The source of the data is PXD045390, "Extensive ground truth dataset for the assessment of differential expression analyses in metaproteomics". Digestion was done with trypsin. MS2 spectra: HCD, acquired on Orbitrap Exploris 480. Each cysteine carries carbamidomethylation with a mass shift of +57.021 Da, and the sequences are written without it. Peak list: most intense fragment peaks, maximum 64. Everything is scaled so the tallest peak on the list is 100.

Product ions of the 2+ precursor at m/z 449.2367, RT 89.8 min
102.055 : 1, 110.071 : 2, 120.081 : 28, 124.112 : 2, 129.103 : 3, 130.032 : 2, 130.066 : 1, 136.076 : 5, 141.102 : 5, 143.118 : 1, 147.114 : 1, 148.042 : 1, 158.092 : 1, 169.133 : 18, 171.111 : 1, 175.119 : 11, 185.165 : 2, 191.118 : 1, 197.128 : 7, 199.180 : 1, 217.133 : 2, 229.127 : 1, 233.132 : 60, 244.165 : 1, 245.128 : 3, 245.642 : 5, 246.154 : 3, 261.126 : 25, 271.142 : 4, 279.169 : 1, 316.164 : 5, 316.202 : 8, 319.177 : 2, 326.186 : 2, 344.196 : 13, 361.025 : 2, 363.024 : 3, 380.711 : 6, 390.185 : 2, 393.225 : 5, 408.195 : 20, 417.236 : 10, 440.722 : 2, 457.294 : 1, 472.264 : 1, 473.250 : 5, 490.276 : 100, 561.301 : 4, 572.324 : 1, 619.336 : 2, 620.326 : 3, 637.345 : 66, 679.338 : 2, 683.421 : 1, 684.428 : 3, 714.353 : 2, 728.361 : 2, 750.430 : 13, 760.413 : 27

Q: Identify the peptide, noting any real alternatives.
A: M(ox)LFPFAR
Match confidence: secure, 99%

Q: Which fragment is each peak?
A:
120.081	immonium F
158.092	y1-NH3
175.119	y1
197.128	b2-CH4SO
217.133	FP-CO internal
229.127	y2-NH3
233.132	a2
245.128	FP internal
245.642	y4(2+)
246.154	y2
261.126	b2
316.164	PFA internal
319.177	y5(2+)
344.196	b3-CH4SO
390.185	b3-H2O
393.225	y3
408.195	b3
417.236	prec-CH4SO(2+)
440.722	prec-NH3(2+)
472.264	y4-H2O
473.250	y4-NH3
490.276	y4
637.345	y5
750.430	y6